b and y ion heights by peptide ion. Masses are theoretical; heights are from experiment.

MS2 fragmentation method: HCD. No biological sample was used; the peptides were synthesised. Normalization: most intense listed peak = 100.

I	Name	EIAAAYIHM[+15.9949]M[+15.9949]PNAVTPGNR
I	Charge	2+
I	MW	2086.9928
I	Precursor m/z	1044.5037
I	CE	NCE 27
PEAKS
(314.171,15) <b3>
(443.236,100) <y4>
(456.245,15) <b5>
(544.284,69) <y5>
(619.309,46) <b6>
(678.811,38) <y12(2+)>
(732.393,23) <b7>
(735.353,8) <y13(2+)>
(816.885,31) <y14(2+)>
(852.403,23) <y15(2+)>
(869.452,31) <b8>
(923.440,23) <y17(2+)>
(925.485,62) <y9>
(1016.487,31) <b9>
(1072.520,31) <y10>
(1163.522,23) <b10>
(1219.556,23) <y11>
(1356.615,54) <y12>
(1469.699,15) <y13>
(1544.724,23) <b14>
(1645.771,23) <b15>

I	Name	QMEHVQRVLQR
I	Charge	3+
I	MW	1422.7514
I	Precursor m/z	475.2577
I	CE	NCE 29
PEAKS
(175.119,21) <y1>
(303.178,6) <y2>
(336.219,6) <y5(2+)>
(400.248,47) <y6(2+)>
(416.262,12) <y3>
(449.783,79) <y7(2+)>
(515.330,12) <y4>
(518.312,76) <y8(2+)>
(582.833,100) <y9(2+)>
(648.354,32) <y10(2+)>

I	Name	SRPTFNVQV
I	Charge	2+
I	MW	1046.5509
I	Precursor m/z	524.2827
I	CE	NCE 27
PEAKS
(118.086,11) <y1>
(244.140,11) <b2>
(246.145,31) <y2>
(295.158,1) <b5(2+)>
(345.213,3) <y3>
(352.180,33) <b6(2+)>
(401.714,47) <b7(2+)>
(442.241,8) <b4>
(465.743,20) <b8(2+)>
(589.309,16) <b5>
(703.352,100) <b6>
(802.421,89) <b7>
(804.425,4) <y7>
(930.479,24) <b8>

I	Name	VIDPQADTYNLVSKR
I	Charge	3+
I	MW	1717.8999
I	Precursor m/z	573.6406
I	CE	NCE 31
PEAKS
(175.119,5) <y1>
(213.160,18) <b2>
(303.214,2) <y2>
(328.187,10) <b3>
(390.246,11) <y3>
(489.314,9) <y4>
(490.780,2) <y8(2+)>
(548.293,3) <y9(2+)>
(583.812,8) <y10(2+)>
(602.398,4) <y5>
(647.841,10) <y11(2+)>
(696.367,100) <y12(2+)>
(716.441,8) <y6>
(753.881,52) <y13(2+)>
(810.423,6) <y14(2+)>
(879.505,6) <y7>
(980.552,10) <y8>
(1095.579,15) <y9>
(1166.616,20) <y10>
(1294.675,4) <y11>

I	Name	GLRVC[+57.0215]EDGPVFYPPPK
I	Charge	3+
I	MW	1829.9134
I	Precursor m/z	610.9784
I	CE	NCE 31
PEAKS
(147.113,3) <y1>
(244.166,13) <y2>
(327.214,5) <b3>
(341.218,36) <y3>
(358.181,3) <b6(2+)>
(426.282,4) <b4>
(438.271,100) <y4>
(444.206,4) <b8(2+)>
(472.766,10) <y8(2+)>
(492.732,7) <b9(2+)>
(542.266,2) <b10(2+)>
(586.313,8) <b5>
(601.334,18) <y5>
(715.356,8) <b6>
(748.403,31) <y6>
(830.383,20) <b7>
(847.471,13) <y7>
(887.404,51) <b8>
(944.524,6) <y8>
(1001.545,2) <y9>
(1083.525,12) <b10>
(1230.594,3) <b11>

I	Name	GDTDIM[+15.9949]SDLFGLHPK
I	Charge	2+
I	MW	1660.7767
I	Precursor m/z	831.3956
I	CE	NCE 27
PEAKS
(147.113,8) <y1>
(173.056,8) <b2>
(244.166,79) <y2>
(274.103,11) <b3>
(381.224,44) <y3>
(389.130,60) <b4>
(494.309,4) <y4>
(502.214,52) <b5>
(551.330,45) <y5>
(580.792,19) <y10(2+)>
(637.334,41) <y11(2+)>
(649.250,18) <b6>
(694.848,22) <y12(2+)>
(698.398,35) <y6>
(745.371,40) <y13(2+)>
(758.343,3) <b14(2+)>
(802.885,7) <y14(2+)>
(811.482,24) <y7>
(851.309,7) <b8>
(926.509,24) <y8>
(964.393,8) <b9>
(1013.541,78) <y9>
(1111.461,10) <b10>
(1160.577,100) <y10>
(1168.483,3) <b11>
(1273.661,15) <y11>
(1281.567,6) <b12>
(1388.688,7) <y12>
(1418.626,27) <b13>

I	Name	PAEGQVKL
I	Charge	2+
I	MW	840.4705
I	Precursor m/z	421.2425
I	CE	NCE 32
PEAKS
(132.102,24) <y1>
(169.097,76) <b2>
(260.197,87) <y2>
(298.140,51) <b3>
(355.161,16) <b4>
(359.265,25) <y3>
(483.220,100) <b5>
(487.324,5) <y4>
(544.345,26) <y5>
(582.288,33) <b6>
(673.388,44) <y6>
(710.383,4) <b7>
(744.425,89) <y7>

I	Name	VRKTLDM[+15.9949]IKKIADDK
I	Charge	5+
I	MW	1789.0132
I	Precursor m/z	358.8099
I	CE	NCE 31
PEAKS
(147.113,58) <y1>
(192.640,3) <b3(2+)>
(243.163,12) <b4(2+)>
(256.177,17) <b2>
(262.140,100) <y2>
(345.195,6) <y6(2+)>
(357.219,16) <b6(2+)>
(377.167,38) <y3>
(384.272,48) <b3>
(398.213,4) <y10(3+)>
(409.243,8) <y7(2+)>
(410.585,10) <b10(3+)>
(430.737,6) <b7(2+)>
(435.908,6) <y11(3+)>
(448.204,43) <y4>
(448.279,7) <b11(3+)>
(465.785,7) <y8(2+)>
(485.319,5) <b4>
(539.302,4) <y9(2+)>
(561.288,24) <y5>
(596.816,15) <y10(2+)>
(598.404,5) <b5>
(689.383,18) <y6>
(713.430,8) <b6>
(817.478,8) <y7>
(930.562,5) <y8>

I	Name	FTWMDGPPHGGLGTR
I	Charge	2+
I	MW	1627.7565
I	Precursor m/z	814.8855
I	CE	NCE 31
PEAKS
(175.119,8) <y1>
(249.123,10) <b2>
(276.167,2) <y2>
(333.188,10) <y3>
(349.191,6) <y7(2+)>
(397.717,4) <y8(2+)>
(435.203,13) <b3>
(446.243,28) <y9(2+)>
(474.754,33) <y10(2+)>
(503.294,9) <y5>
(532.268,15) <y11(2+)>
(560.315,36) <y6>
(597.788,20) <y12(2+)>
(681.270,3) <b5>
(690.828,36) <y13(2+)>
(697.374,15) <y7>
(741.351,12) <y14(2+)>
(794.427,44) <y8>
(891.480,50) <y9>
(948.501,100) <y10>
(1063.528,55) <y11>
(1069.456,3) <b9>
(1126.477,2) <b10>
(1183.499,1) <b11>
(1194.568,33) <y12>
(1296.583,1) <b12>
(1380.648,10) <y13>

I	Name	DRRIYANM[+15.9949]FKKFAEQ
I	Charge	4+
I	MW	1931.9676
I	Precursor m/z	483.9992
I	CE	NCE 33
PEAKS
(147.076,100) <y1>
(214.622,5) <b3(2+)>
(276.119,1) <y2>
(346.171,3) <b8(3+)>
(352.696,1) <b5(2+)>
(388.214,5) <b6(2+)>
(428.236,1) <b3>
(445.236,32) <b7(2+)>
(480.591,6) <b11(3+)>
(518.753,10) <b8(2+)>
(529.614,6) <b12(3+)>
(553.293,13) <b13(3+)>
(554.620,3) <y13(3+)>
(592.287,5) <b9(2+)>
(596.307,27) <b14(3+)>
(622.320,3) <y5>
(656.335,7) <b10(2+)>
(720.382,4) <b11(2+)>
(750.414,2) <y6>

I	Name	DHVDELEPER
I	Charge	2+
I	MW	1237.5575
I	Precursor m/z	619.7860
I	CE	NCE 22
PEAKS
(175.119,7) <y1>
(253.093,100) <b2>
(352.162,63) <b3>
(401.214,47) <y3>
(467.188,13) <b4>
(493.743,1) <y8(2+)>
(530.257,24) <y4>
(562.273,36) <y9(2+)>
(596.231,18) <b5>
(643.341,20) <y5>
(709.315,18) <b6>
(772.384,16) <y6>
(838.358,33) <b7>
(887.411,82) <y7>
(986.479,76) <y8>
(1064.453,4) <b9>

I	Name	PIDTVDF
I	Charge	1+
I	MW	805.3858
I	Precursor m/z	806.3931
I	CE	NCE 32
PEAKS
(211.144,31) <b2>
(281.113,10) <y2>
(326.171,100) <b3>
(427.219,76) <b4>
(526.287,9) <b5>
(641.314,16) <b6>

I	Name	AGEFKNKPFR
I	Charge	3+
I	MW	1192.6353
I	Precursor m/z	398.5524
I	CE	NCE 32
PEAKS
(129.066,18) <b2>
(175.119,24) <y1>
(210.124,14) <y3(2+)>
(258.108,5) <b3>
(322.187,16) <y2>
(331.193,4) <y5(2+)>
(395.240,19) <y6(2+)>
(419.240,100) <y3>
(468.774,40) <y7(2+)>
(533.296,5) <y8(2+)>
(547.335,27) <y4>
(561.806,45) <y9(2+)>
(647.315,2) <b6>
(661.378,68) <y5>
(789.473,18) <y6>
(936.541,6) <y7>

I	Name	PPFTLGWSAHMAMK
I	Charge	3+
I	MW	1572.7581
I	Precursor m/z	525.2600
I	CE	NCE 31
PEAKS
(147.113,90) <y1>
(195.113,8) <b2>
(278.153,14) <y2>
(309.149,39) <y5(2+)>
(344.667,11) <y6(2+)>
(349.190,31) <y3>
(388.183,32) <y7(2+)>
(443.229,11) <b4>
(480.231,49) <y4>
(481.223,29) <y8(2+)>
(509.733,16) <y9(2+)>
(547.775,74) <b10(2+)>
(566.276,9) <y10(2+)>
(613.295,61) <b11(2+)>
(616.799,12) <y11(2+)>
(617.290,66) <y5>
(648.813,100) <b12(2+)>
(688.327,39) <y6>
(690.334,30) <y12(2+)>
(738.860,63) <y13(2+)>
(775.359,81) <y7>
(957.483,33) <b9>
(961.438,16) <y8>
(1018.460,48) <y9>
(1131.544,14) <y10>
(1232.591,9) <y11>